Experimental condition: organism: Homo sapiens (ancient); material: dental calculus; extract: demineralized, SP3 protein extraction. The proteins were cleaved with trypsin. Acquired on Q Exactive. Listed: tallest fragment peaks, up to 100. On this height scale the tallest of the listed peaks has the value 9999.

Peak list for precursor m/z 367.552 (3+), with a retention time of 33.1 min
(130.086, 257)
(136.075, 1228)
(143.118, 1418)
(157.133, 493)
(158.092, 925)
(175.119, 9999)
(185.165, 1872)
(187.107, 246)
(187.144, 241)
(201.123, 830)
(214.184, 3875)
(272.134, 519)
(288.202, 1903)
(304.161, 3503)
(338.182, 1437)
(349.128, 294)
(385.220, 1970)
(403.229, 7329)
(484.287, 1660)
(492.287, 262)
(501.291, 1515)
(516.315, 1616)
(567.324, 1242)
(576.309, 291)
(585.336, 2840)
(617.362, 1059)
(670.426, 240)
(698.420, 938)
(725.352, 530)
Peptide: VLRDTLVER
Match probability: 99%
Modifications: none
Chemical formula: C47H85N15O15
Calculated mass: 1099.6350 Da
Share of listed intensity explained: 74%
Bonds covered: 6 of 8
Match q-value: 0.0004
Order not fixed by the main ion series: L2-D4
Marked peaks: 158.092 y1-NH3 | 175.119 y1 | 185.165 a2 | 272.134 internal RD | 304.161 y2 | 385.220 y3-H2O | 403.229 y3 | 484.287 b4 | 492.287 y8-H2O++ | 501.291 y8++ | 516.315 y4 | 567.324 b5-H2O | 585.336 b5 | 617.362 y5 | 670.426 a6 | 698.420 b6